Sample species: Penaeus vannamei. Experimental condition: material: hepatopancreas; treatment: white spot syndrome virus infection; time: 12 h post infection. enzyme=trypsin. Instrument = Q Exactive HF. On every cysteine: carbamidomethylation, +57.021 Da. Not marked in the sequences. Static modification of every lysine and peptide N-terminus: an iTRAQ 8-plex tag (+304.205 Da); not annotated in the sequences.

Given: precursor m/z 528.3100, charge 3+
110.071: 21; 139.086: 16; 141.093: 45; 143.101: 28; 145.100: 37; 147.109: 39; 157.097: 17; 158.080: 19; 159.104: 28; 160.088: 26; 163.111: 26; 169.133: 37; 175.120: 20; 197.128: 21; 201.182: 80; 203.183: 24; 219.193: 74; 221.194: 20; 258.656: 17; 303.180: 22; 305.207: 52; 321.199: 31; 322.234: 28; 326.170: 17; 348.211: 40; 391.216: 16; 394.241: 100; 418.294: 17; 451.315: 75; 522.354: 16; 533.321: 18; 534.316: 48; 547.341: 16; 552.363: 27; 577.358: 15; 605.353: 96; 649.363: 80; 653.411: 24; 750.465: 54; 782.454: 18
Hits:
- TQAPVETTK (secure, 99%)
Theoretical neutral mass: 1581.9187 Da; Mass error: -6.7 ppm; Explained intensity: 23%; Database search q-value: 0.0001; Source protein: Putative mucin-5AC (C7M84_005233, A0A423TI79); Protein positions: 128-136; Species: Penaeus vannamei; Specificity: one end was not made by the enzyme; Order not fixed by the main ion series: T1-Q2, P4-V5
Interpreted peaks: 326.170 = int PVE, 451.315 = y1, 534.316 = b2, 552.363 = y2, 577.358 = a3, 605.353 = b3, 653.411 = y3, 782.454 = y4